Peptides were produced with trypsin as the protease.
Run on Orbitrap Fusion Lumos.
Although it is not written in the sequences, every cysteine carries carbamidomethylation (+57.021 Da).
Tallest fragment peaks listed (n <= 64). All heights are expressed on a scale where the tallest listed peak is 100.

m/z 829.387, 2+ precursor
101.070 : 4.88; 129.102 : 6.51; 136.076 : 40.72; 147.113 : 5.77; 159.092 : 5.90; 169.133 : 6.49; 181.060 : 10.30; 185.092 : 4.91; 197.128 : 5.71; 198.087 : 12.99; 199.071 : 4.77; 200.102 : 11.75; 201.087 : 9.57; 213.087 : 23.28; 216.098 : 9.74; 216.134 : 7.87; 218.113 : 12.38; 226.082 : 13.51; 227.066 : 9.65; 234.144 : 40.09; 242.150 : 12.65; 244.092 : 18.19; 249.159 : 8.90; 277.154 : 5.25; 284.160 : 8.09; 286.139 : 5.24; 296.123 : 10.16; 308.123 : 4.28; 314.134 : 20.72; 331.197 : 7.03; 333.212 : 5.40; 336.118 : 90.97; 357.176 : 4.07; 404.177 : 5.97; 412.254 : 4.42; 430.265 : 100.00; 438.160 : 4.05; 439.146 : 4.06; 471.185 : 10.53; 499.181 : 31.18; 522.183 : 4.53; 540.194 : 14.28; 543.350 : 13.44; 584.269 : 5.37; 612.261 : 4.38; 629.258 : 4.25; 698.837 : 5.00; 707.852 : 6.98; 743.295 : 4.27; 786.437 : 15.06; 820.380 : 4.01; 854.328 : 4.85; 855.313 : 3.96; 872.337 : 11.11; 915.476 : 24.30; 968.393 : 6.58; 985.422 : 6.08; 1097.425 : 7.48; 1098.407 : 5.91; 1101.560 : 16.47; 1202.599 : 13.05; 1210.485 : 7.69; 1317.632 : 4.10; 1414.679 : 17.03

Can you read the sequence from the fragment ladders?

Precursor (2+) at m/z 829.387: neutral mass 1656.759 Da.

y ladder, read from the C-terminal end, beginning with water plus a proton (19.018):
y1 147.113: +128.095 = K
y2 234.144: +87.031 = S
y3 333.212: +99.068 = V
y4 430.265: +97.053 = P
y5 543.350: +113.085 = L/I
y7 786.437: +243.087 = perhaps D + Q, or E + N, or G + W (order unknown)
y8 915.476: +129.039 = E
y9 1101.560: +186.084 = W
y10 1202.599: +101.039 = T
y11 1317.632: +115.033 = D
y12 1414.679: +97.047 = P
The last y ion falls 243.09 short of MH+, which corresponds to perhaps D + Q, or E + N, or G + W (order unknown)

b ladder from the N-terminus, baseline proton = 1.007:
b2 244.092: +243.085 = perhaps D + Q, or E + N, or G + W (order unknown)
b? 743.295: +499.203 = a stretch that the mass alone does not identify
b? 872.337: +129.042 = E

The steps fix [243.085 Da]PDTWE[243.087 Da]LPVSK, where a mass stands for residues that they leave open. Mass does not tell L from I, so L stands for either.

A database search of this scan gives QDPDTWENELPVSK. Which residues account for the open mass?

243.085 Da is QD, whose residues add up to 243.086.
243.087 Da is NE, whose residues add up to 243.086.
Calculated mass 1656.763 Da; observed 1656.759 Da.

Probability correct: 99%
Assignments: a1 101.07, y1-H2O 129.10, y1 147.11, W immonium 159.09, internal PV-CO 169.13, internal DP-CO 185.09, internal PV 197.13, internal DP 213.09, a2 216.10, y2-H2O 216.13, b2-H2O 226.08, b2-NH3 227.07, y2 234.14, b2 244.09, internal PVS 284.16, internal PDT-H2O 296.12, internal PDT 314.13, y3 333.21, internal NEL 357.18, y4-H2O 412.25, y4 430.27, b4-H2O 438.16, b4-NH3 439.15, b5-NH3 540.19, y5 543.35, internal PDTWE 629.26, y12-H2O++ 698.84, y12++ 707.85, b6 743.30, y7 786.44, prec-H2O++ 820.38, b7-H2O 854.33, b7-NH3 855.31, b7 872.34, y8 915.48, b9-H2O 1097.43, b9-NH3 1098.41, y9 1101.56, y10 1202.60, b10-H2O 1210.49, y11 1317.63, y12 1414.68